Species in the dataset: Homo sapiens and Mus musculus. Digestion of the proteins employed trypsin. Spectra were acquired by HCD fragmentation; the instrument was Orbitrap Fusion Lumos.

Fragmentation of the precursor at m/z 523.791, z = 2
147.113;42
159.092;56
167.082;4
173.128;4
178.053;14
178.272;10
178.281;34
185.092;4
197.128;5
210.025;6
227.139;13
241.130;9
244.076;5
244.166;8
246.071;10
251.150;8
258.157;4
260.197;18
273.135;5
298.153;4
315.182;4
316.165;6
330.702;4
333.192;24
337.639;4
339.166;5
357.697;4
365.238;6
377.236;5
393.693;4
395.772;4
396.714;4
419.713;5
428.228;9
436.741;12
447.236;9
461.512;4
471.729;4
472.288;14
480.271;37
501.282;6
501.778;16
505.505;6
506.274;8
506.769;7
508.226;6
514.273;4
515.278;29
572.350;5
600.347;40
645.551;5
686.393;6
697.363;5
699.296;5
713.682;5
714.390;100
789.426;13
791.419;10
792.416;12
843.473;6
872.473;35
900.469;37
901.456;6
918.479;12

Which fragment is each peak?
147.113 [y(1)]; 333.192 [y(2)]; 447.236 [y(3)]; 789.426 [y(6)]; 258.157 [b(2)]; 472.288 [b(4)]; 600.347 [b(5)]; 714.390 [b(6)]; 357.697 [b(6)²⁺]; 900.469 [b(7)]; 315.182 [y(2)-H2O]; 316.165 [y(2)-NH3]; 241.130 [b(2)-NH3]; 697.363 [b(6)-NH3]; 572.350 [a(5)]; 686.393 [a(6)]; 872.473 [a(7)]; 515.278 [p-NH3²⁺]; 159.092 [W immonium]

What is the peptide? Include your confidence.
TRTLQNWK
Match probability: 0.99